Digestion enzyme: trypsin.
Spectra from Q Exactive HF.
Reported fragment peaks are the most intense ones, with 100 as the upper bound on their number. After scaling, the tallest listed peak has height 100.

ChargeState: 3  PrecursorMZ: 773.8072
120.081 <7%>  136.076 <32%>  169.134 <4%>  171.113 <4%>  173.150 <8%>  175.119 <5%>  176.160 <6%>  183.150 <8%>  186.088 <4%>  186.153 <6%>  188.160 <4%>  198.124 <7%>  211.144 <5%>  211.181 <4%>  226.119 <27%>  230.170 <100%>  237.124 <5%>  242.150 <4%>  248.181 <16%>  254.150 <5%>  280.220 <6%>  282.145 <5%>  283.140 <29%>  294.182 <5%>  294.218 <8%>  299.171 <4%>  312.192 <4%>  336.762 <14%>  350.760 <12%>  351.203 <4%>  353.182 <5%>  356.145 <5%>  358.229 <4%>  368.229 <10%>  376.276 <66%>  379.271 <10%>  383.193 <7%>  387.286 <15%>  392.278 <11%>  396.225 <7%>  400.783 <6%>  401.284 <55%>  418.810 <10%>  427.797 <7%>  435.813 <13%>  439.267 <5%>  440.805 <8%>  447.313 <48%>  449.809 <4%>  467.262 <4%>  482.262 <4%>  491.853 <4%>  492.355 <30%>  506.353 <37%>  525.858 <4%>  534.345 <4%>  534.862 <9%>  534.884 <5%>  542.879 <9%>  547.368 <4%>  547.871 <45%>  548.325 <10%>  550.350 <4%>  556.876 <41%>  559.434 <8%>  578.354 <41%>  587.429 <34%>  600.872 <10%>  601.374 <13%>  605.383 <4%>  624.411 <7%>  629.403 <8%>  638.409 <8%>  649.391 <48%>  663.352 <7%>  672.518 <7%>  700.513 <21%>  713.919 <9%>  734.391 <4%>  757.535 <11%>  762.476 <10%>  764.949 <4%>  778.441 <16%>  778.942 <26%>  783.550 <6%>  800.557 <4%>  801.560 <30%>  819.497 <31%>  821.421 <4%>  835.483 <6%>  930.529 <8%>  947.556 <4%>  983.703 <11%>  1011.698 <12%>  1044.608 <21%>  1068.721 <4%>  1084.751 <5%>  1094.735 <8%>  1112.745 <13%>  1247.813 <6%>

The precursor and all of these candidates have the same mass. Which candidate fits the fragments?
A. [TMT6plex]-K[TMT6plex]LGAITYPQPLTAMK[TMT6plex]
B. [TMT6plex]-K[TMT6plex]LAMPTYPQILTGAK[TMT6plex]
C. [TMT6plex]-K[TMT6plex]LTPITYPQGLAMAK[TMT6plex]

Best fit: C
b and y ions that find a matching peak: 8 for A, 7 for B and 20 for C.

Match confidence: almost certain
Peak identities:
376.276	y1
447.313	y2
578.354	y3
649.391	y4
762.476	y5
819.497	y6
947.556	y7
1044.608	y8
587.429	b1
294.218	b1 2+
700.513	b2
350.760	b2 2+
801.560	b3
401.284	b3 2+
449.809	b4 2+
1011.698	b5
506.353	b5 2+
1112.745	b6
556.876	b6 2+
638.409	b7 2+
930.529	y7-NH3
783.550	b3-H2O
392.278	b3-H2O 2+
440.805	b4-H2O 2+
1094.735	b6-H2O
547.871	b6-H2O 2+
629.403	b7-H2O 2+
559.434	a1
672.518	a2
983.703	a5
1084.751	a6
171.113	int. GL
183.150	int. PI-CO
186.088	int. QG
198.124	int. PQ-CO
211.144	int. PI
226.119	int. PQ
242.150	int. GLA
283.140	int. PQG
294.182	int. LTP-H2O
299.171	int. QGL
312.192	int. LTP
396.225	int. PQGL
467.262	int. PQGLA
136.076	Y immonium
230.170	intact tag